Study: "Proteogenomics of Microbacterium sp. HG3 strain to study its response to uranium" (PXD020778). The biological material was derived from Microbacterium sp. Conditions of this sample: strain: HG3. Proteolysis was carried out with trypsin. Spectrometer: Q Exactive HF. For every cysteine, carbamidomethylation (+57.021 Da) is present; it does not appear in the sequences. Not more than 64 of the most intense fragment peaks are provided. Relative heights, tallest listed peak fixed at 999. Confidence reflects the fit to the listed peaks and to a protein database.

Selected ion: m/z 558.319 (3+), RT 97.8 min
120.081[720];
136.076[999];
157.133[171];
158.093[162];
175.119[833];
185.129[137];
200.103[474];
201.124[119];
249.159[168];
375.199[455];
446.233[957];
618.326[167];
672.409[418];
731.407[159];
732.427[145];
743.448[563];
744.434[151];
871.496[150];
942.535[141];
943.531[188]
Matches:
- IYGGQVLAQALLAAER - 99%
Mods: none
Chemical formula: C75H125N21O22
Intensity explained: 82%
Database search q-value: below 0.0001
Observed mass: 1671.935 Da
Fragment matches: {"Imm-Y": 136.076, "int(LA-CO)": 157.133, "y1-NH3": 158.093, "y1": 175.119, "int(LA)": 185.129, "int(AQ)": 200.103, "a2": 249.159, "y3": 375.199, "y4": 446.233, "b6": 618.326, "y6": 672.409, "b7": 731.407, "y7": 743.448, "y8": 871.496, "y9": 942.535}